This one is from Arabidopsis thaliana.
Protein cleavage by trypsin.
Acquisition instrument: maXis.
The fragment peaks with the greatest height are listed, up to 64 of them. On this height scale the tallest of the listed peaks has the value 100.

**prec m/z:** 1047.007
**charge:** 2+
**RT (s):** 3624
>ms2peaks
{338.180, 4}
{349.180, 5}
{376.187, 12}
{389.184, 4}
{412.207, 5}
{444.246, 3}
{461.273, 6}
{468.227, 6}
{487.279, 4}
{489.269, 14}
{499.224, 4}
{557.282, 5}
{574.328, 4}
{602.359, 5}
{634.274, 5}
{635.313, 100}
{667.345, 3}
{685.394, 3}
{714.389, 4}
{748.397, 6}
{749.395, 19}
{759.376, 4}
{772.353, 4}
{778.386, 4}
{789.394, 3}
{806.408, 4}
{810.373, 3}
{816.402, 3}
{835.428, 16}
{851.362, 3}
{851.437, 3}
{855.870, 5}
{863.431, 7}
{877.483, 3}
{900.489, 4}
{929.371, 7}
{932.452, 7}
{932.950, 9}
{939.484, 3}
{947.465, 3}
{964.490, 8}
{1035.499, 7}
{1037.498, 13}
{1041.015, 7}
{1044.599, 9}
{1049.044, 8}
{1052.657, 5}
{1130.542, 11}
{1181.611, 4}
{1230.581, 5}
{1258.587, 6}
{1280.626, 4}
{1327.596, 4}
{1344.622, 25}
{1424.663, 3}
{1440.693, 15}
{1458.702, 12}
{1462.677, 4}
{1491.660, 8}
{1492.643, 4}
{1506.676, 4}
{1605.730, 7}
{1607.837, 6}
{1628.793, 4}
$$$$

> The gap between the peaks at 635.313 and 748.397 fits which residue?
With a residue mass of 113.084, leucine or isoleucine (L/I) matches the gap of 113.084.

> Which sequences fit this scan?
VEFILM(ox)GGTFM(ox)SLPAEYR (99%)

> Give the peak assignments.
m/z 338.180: y2
m/z 376.187: b3
m/z 461.273: a4
m/z 489.269: b4
m/z 602.359: b5
m/z 635.313: y5
m/z 685.394: b6-64
m/z 748.397: y6
m/z 749.395: b6
m/z 806.408: b7
m/z 835.428: y7
m/z 863.431: b8
m/z 932.950: y16^2+
m/z 1230.581: y10
m/z 1258.587: b11
m/z 1280.626: y12-64
m/z 1327.596: b12-18
m/z 1344.622: y12
m/z 1440.693: b13-18
m/z 1458.702: b13
m/z 1491.660: y13

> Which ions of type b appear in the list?
b3, b4, b5, b6, b7, b8, b11 and b13.